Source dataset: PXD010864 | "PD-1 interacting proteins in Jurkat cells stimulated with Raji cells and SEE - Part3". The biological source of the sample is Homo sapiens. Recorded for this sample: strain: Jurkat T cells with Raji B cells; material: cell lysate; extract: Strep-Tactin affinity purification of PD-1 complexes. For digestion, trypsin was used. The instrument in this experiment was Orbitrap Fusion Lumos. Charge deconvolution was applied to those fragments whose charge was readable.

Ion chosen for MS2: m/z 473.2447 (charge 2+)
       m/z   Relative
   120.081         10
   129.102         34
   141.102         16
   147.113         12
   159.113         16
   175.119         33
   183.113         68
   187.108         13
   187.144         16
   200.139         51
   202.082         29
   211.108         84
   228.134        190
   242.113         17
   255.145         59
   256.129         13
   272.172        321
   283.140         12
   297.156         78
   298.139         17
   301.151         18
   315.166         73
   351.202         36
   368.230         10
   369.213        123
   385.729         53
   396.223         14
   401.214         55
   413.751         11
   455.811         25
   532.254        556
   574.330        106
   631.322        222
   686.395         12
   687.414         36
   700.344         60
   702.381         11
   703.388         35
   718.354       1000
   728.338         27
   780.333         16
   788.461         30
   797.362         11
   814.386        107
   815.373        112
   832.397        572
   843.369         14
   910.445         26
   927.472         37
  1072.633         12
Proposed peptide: INSVMEPR
ID confidence: 99%
Formula: C39H68N12O13S
Theoretical neutral mass: 944.4750 Da
Precursor error: -0.1 ppm
Cleavages seen: 7 of 7
Protein: Unconventional myosin-Ig (MYO1G, B0I1T2)
Residues: 371-378
Order not shown by the fragments: none
Assignments: 159.113 is internal SV-CO, 175.119 is y1, 187.108 is internal SV, 200.139 is a2, 202.082 is internal NS, 211.108 is b2-NH3, 228.134 is b2, 255.145 is y2-NH3, 272.172 is y2, 283.140 is internal NSV-H2O, 297.156 is b3-H2O, 298.139 is b3-NH3, 301.151 is internal NSV, 315.166 is b3, 396.223 is b4-H2O, 401.214 is y3, 532.254 is y4, 631.322 is y5, 700.344 is y6-H2O, 718.354 is y6, 814.386 is y7-H2O, 815.373 is y7-NH3, 832.397 is y7